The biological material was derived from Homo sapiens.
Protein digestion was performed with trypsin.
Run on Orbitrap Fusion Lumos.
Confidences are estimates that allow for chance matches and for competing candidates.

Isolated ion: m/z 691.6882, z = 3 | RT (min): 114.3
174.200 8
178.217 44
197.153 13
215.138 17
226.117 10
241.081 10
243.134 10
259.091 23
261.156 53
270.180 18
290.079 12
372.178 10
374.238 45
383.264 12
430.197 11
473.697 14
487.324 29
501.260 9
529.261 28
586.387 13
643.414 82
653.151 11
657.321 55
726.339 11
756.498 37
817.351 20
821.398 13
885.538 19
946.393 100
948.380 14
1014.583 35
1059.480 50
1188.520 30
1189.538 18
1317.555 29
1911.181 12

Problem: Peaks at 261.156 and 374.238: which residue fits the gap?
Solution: The spacing comes out at 113.082. That corresponds to leucine or isoleucine (L/I), residue mass 113.084.

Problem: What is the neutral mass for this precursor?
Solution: 2072.043 Da, the result of (m/z minus 1.00728) times 3.

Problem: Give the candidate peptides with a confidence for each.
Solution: KGDEVQC[+57.0215]EIEELGVIINK
Conf.: confident
Lower-ranked matches: n/a

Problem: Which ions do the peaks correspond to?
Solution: 215.138 = internal EI-CO, 241.081 = internal EE-H2O, 243.134 = internal EI, 259.091 = internal EE, 261.156 = y2, 270.180 = internal LGV, 290.079 = internal C[+57.0215]E, 372.178 = internal EIE, 374.238 = y3, 383.264 = internal LGVI, 430.197 = b4, 473.697 = b8 2+, 487.324 = y4, 529.261 = b5, 586.387 = y5, 643.414 = y6, 657.321 = b6, 756.498 = y7, 817.351 = b7, 885.538 = y8, 946.393 = b8, 1014.583 = y9, 1059.480 = b9, 1188.520 = b10, 1317.555 = b11

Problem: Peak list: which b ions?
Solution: b4, b5, b6, b7, b8, b9, b10 and b11.

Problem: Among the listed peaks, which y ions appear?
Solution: y2, y3, y4, y5, y6, y7, y8 and y9.

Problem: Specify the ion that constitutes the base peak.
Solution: For m/z 946.393, the assignment is b8: the first 8 residues (KGDEVQCE), charge 1+.